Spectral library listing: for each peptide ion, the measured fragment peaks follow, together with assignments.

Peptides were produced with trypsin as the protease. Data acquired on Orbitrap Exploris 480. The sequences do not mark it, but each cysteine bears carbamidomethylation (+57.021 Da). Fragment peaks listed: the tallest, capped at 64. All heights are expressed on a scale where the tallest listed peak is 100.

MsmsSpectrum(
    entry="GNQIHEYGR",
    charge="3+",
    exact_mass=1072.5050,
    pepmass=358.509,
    peakList=[
    (587.350,100),
    (661.304,99,"y5"),
    (471.293,64),
    (330.188,56),
    (573.288,52),
    (715.446,51),
    (438.221,49),
    (136.076,43,"imm(Y)"),
    (524.246,39,"y4"),
    (698.419,31),
    (885.420,30,"y7-NH3"),
    (129.102,29),
    (530.335,24),
    (601.283,23),
    (374.240,20),
    (395.204,20,"y3"),
    (110.071,20,"imm(H)"),
    (147.113,17),
    (297.192,15),
    (175.119,15,"y1"),
    (212.103,15),
    (940.441,14),
    (982.436,13),
    (341.157,13),
    (625.283,13),
    (127.050,12),
    (294.145,12),
    (112.087,9,"imm(R-NH3)"),
    (420.210,9),
    (130.086,9),
    (774.387,9,"y6"),
    (381.198,8),
    (506.233,8,"y4-H2O"),
    (155.045,8,"b2-NH3"),
    (294.168,8),
    (401.287,7),
    (645.369,7),
    (232.140,7,"y2"),
    (812.380,6),
    (625.325,6),
    (784.379,6),
    (505.718,6),
    (325.188,6),
    (226.083,5),
    (410.227,5),
    (172.071,5,"b2"),
    (173.128,5),
    (158.092,5,"y1-NH3"),
    (442.722,5,"y7-H2O(2+)"),
    (328.174,5),
    (363.189,5),
    (755.356,5),
    (277.119,4),
    (317.218,4),
    (330.232,4),
    (267.109,4),
    (244.141,4),
    (597.336,4),
    (139.098,4),
    (196.145,3),
    (491.226,3),
    (534.233,3),
    (147.587,3),
    (288.203,3)
]
)
Confidence in the match: 0.99

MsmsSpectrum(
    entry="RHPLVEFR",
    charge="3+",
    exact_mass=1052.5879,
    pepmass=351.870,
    peakList=[
    (517.273,100),
    (129.102,47),
    (201.123,45),
    (550.298,44,"y4"),
    (175.119,44,"y1"),
    (120.081,43,"imm(F)"),
    (157.133,41),
    (458.308,37),
    (476.309,34,"a4"),
    (147.113,33),
    (294.167,32,"b2"),
    (531.326,31),
    (143.118,30),
    (473.283,28),
    (663.381,24,"y5"),
    (130.086,24),
    (322.187,23,"y2"),
    (110.071,23,"imm(H)"),
    (685.367,17),
    (737.372,17),
    (217.082,15),
    (183.149,15),
    (451.230,15,"y3"),
    (288.203,14),
    (709.384,14),
    (197.129,14),
    (368.156,14),
    (417.246,13),
    (118.086,13),
    (136.076,13),
    (456.255,12),
    (317.175,12),
    (183.113,11),
    (185.128,11),
    (347.166,10),
    (952.569,10),
    (462.236,9),
    (166.086,9),
    (345.224,9),
    (139.098,9),
    (262.140,9),
    (171.113,8),
    (315.177,8),
    (204.134,8),
    (239.114,8),
    (232.140,8),
    (187.107,7,"b3-H2O(2+)"),
    (181.061,7),
    (468.276,7),
    (116.071,7),
    (240.135,7),
    (467.224,7),
    (476.273,7),
    (474.262,7),
    (258.146,7),
    (211.144,7),
    (248.161,7),
    (266.125,6),
    (319.656,6),
    (500.248,6),
    (460.251,6),
    (504.303,6,"b4"),
    (305.161,6,"y2-NH3"),
    (242.150,6)
]
)
Confidence in the match: 0.99